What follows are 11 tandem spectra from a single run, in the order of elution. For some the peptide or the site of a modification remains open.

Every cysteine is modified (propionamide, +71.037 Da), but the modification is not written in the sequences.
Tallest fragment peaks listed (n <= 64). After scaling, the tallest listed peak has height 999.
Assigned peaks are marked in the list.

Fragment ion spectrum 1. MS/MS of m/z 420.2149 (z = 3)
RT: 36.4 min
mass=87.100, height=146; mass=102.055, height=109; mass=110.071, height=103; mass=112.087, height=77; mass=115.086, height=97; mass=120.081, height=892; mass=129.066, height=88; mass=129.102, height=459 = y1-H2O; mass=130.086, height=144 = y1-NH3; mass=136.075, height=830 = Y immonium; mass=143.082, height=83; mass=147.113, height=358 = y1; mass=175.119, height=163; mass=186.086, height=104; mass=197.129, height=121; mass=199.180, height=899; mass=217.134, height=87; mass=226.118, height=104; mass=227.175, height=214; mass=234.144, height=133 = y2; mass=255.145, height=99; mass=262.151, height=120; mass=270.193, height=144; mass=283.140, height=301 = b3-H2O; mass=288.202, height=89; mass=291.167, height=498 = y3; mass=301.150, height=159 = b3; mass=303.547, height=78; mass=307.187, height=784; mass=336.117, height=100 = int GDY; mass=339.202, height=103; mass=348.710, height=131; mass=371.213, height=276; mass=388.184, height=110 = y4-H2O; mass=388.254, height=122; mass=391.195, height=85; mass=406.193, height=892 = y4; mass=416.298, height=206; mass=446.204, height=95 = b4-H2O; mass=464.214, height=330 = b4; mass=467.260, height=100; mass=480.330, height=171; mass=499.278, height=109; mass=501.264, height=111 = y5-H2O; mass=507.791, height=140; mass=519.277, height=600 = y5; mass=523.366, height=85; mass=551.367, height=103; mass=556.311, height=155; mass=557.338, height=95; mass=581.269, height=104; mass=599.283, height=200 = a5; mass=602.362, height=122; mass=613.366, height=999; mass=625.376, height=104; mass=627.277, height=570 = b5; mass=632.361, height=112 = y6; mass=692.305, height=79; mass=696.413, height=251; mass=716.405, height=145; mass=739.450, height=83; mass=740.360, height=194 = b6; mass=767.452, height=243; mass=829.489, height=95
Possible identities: {"KGDYYIIN[Deamidated]GSK": "99%"}
Elemental formula: C57H87N13O19 | Matched intensity: 42% | Protein match: Short/branched chain specific acyl-CoA dehydrogenase, mitochondrial (ACADSB, Q5EAD4) | Location: 195-205 | Neutral mass: 1257.623 Da

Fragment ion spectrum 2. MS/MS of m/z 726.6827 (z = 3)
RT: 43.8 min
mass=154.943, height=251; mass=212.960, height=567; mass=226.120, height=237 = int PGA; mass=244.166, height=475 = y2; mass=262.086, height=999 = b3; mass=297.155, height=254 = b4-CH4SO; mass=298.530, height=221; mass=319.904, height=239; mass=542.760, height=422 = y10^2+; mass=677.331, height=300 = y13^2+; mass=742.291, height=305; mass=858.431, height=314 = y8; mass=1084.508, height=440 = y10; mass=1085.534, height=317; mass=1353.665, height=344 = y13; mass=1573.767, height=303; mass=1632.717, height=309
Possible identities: {"GGM[Oxidation]VPGAAPAPTAPEAAEEDVPK": "60%"}
Neutral mass: 2177.026 Da

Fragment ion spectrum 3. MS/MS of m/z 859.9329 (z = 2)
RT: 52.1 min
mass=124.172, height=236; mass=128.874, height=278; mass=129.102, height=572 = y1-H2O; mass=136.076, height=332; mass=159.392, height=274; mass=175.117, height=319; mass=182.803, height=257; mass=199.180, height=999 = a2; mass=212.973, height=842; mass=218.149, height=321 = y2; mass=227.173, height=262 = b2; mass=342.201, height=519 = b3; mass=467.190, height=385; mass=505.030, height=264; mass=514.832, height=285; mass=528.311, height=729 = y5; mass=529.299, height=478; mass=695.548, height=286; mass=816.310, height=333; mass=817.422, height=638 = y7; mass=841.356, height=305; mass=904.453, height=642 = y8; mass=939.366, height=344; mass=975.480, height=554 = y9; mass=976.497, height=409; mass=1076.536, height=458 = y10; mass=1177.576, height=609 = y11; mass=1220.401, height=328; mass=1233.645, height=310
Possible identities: {"LIDAETTASAW[Dioxidation]PNVAK": "85%"}
Elemental formula: C75H119N19O27 | Matched intensity: 50% | Protein match: Triokinase/FMN cyclase (TKFC, Q58DK4) | Location: 326-341 | Neutral mass: 1717.851 Da

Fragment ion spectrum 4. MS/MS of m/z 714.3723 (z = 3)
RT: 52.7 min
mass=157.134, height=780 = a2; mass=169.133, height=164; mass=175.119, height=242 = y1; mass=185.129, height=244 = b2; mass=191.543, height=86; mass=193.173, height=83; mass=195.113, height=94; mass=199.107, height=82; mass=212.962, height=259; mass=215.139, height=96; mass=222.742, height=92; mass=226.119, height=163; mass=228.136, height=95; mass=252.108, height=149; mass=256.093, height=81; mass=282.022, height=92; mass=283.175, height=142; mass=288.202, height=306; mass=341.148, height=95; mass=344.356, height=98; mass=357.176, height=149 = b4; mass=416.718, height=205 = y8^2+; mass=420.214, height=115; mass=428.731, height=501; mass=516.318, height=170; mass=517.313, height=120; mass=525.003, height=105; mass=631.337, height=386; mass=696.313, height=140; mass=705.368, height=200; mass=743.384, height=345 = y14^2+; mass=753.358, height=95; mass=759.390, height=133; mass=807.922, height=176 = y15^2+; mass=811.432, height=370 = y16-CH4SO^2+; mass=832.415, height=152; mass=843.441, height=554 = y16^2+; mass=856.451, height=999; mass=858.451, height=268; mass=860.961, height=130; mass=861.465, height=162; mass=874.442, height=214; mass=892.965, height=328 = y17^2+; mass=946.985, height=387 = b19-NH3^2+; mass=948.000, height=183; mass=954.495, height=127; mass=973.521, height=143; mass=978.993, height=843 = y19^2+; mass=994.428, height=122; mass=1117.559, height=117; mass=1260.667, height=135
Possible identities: {"AIGDVAEGRPELTPTAIM[Oxidation]AGR": "90%"}
Elemental formula: C90H153N27O31S | Matched intensity: 40% | Protein match: Thioredoxin reductase 2, mitochondrial (TXNRD2, Q9N2I8) | Location: 343-363 | Neutral mass: 2140.095 Da

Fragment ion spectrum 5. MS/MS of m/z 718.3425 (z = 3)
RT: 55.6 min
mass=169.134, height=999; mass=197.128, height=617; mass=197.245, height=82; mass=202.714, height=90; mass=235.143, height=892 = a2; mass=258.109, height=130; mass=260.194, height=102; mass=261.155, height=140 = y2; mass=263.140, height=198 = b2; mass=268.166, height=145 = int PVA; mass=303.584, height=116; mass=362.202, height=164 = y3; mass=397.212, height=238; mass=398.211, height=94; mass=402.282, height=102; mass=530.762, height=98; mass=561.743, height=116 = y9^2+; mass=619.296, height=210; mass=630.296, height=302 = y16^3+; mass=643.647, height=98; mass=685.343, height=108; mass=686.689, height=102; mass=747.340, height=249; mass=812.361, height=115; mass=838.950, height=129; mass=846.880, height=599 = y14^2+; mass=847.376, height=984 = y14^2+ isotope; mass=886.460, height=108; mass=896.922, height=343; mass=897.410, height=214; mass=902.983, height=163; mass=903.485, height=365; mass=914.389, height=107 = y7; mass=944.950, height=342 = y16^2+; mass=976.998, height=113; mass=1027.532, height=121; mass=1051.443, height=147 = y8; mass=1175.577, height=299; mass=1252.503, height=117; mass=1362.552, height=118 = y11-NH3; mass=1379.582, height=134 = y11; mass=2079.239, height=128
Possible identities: {"VYPVAEIQEAHEYMETNK selected as M+2": "90%"}
Elemental formula: C95H143N23O32S | Matched intensity: 44% | Protein match: Tumor protein p53 inducible protein 3 (TP53I3, Q0VC75) | Location: 304-321 | Neutral mass: 2152.006 Da (M+2 peak)

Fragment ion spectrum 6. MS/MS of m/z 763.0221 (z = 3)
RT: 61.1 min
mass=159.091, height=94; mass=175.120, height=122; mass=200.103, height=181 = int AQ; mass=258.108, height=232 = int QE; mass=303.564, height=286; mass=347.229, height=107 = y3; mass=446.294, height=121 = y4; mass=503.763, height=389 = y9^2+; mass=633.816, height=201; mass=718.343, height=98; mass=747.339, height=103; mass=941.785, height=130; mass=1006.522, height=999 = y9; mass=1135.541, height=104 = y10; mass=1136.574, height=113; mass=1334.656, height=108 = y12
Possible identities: {"N[Deamidated]GSCGVSYIAQEPGNYEVSIK": "90%"}
Elemental formula: C98H151N25O36S | Matched intensity: 66% | Protein match: Filamin B (FLNB, E1BKX7) | Location: 2276-2296 | Neutral mass: 2286.044 Da

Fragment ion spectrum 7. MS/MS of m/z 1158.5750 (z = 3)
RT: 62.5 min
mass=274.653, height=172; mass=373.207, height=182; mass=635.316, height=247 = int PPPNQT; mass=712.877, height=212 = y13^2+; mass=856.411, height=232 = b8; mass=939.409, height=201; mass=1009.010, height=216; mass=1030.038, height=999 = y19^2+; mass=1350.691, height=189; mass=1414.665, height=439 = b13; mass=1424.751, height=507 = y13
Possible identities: {"AANKENLDPSNLM[Oxidation]PPPNQTPAPDQPFPLSTVR selected as M+1": "55%"}
Neutral mass: 3472.703 Da (M+1 peak)

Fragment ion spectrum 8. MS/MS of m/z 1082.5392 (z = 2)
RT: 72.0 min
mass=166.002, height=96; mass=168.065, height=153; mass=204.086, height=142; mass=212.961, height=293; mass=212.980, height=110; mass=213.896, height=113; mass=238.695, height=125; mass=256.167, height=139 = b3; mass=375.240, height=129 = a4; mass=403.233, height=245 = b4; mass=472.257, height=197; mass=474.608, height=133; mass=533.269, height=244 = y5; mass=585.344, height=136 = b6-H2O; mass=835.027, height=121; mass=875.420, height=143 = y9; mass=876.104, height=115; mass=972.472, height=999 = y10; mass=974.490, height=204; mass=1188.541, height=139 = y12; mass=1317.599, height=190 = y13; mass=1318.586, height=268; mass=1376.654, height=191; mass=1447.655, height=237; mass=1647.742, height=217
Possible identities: {"LAAFLSLEETDPGAVDSSPSR selected as M+2": "90%"}
Elemental formula: C93H148N24O35 | Matched intensity: 47% | Protein match: ATP-binding cassette sub-family C member 6 (ABCC6, G5E626) | Location: 602-622 | Neutral mass: 2163.064 Da (M+2 peak)

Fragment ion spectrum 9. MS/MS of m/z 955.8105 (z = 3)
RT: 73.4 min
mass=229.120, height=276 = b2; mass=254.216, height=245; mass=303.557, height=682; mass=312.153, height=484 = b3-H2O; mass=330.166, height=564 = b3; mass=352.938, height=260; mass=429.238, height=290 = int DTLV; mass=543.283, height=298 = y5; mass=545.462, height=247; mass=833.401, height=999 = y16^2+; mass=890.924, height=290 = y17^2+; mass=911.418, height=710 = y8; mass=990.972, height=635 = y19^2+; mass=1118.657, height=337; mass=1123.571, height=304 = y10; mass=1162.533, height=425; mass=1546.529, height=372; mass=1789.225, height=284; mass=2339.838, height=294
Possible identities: {"LDTLVDNLSIDPSSGDVLVGCHPNGQK selected as M+1": "80%", "LDTLVDN[Deamidated]LSIDPSSGDVLVGCHPNGQK": "10%"}
Deamidation and a 13C precursor both add about 1 Da.
Protein match: Serum paraoxonase/arylesterase 2 (PON2, Q58DS7) | Location: 263-289 | Neutral mass: 2864.410 Da (M+1 peak)

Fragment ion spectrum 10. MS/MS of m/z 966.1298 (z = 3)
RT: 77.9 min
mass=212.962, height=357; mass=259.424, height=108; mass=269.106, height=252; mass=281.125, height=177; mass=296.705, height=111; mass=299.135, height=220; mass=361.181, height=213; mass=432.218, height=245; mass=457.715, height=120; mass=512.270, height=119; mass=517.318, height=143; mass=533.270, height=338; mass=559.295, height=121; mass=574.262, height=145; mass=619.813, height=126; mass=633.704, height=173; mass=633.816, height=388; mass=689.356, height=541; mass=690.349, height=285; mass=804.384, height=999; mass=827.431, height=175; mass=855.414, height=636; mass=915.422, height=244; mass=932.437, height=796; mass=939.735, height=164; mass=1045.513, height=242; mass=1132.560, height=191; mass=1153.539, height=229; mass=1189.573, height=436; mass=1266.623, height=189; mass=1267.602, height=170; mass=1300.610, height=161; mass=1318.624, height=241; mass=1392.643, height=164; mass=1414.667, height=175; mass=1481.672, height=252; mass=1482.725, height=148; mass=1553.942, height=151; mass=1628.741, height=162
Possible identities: no reliable match
Neutral mass: 2895.368 Da

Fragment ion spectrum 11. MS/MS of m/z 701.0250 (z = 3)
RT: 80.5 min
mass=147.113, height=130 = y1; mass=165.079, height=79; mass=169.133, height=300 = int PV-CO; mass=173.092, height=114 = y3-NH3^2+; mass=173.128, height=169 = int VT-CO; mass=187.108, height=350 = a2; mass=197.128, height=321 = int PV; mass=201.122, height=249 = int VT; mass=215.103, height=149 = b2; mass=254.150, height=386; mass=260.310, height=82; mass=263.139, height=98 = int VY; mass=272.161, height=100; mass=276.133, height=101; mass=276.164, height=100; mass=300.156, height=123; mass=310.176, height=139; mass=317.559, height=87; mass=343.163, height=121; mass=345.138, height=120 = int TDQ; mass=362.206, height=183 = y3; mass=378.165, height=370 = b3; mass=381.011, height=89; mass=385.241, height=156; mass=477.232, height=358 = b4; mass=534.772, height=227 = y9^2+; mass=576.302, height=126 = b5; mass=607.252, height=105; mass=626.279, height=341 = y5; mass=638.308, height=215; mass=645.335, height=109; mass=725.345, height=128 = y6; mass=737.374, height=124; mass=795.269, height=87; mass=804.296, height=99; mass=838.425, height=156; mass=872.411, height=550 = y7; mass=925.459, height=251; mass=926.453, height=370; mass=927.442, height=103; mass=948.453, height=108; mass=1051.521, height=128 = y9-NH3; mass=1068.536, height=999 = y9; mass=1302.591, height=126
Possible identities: {"DVYVVTDQIPVFVTM[Dioxidation]SQK": "90%"}
Elemental formula: C94H149N21O31S | Matched intensity: 61% | Protein match: Transmembrane glycoprotein NMB (GPNMB, A0AAA9T0T2) | Location: 250-267 | Neutral mass: 2100.053 Da

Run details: The material is from Bos taurus. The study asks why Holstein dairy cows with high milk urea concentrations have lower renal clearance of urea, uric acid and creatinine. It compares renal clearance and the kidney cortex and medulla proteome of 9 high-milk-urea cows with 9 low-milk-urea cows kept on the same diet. Recorded for this sample: strain: German Holstein; material: kidney cortex and medulla; medium: total mixed ration, 15% crude protein. Digestion of the proteins employed trypsin. Tandem mass spectra were obtained on Q Exactive HF.